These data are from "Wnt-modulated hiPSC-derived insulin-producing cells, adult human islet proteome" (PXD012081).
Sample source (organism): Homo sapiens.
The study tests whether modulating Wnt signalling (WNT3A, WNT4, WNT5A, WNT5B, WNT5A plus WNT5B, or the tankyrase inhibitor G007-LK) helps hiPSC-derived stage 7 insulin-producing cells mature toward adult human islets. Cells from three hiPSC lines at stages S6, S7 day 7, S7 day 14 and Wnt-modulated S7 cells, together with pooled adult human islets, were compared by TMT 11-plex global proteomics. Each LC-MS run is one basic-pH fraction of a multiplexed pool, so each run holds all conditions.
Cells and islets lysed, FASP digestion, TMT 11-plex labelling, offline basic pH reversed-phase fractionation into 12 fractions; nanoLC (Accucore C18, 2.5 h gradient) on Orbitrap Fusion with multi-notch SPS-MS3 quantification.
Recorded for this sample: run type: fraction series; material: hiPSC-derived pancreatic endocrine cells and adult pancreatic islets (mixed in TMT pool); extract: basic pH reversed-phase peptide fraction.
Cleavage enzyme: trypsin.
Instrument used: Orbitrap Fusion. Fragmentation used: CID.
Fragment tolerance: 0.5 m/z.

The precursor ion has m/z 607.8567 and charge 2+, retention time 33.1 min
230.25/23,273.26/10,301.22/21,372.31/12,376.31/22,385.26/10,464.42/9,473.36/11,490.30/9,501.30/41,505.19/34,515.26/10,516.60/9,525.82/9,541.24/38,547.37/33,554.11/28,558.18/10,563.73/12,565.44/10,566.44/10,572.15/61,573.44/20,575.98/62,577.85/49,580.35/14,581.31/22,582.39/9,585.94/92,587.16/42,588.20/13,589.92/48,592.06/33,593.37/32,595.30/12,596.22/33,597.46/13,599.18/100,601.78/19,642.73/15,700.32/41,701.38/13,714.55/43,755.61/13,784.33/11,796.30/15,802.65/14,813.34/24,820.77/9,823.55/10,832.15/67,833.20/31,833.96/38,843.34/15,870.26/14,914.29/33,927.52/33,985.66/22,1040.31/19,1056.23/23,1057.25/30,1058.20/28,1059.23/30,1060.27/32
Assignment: [+229.1629]-AAEAQLGGLR - 0.99
Intensity explained: 29%; Bonds covered: 7 of 9; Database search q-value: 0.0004; Organism: Homo sapiens; Residues whose order the peaks leave open: L9-R10
Peaks accounted for: 273.26 [a1]; 301.22 [b1]; 372.31 [b2]; 385.26 [y4-NH3]; 473.36 [a3]; 501.30 [b3]; 515.26 [y5]; 572.15 [b4]; 599.18 [precursor-H2O++]; 700.32 [b5]; 701.38 [b5 M+1]; 714.55 [y7]; 813.34 [b6]; 843.34 [y8]; 914.29 [y9]; 927.52 [b8]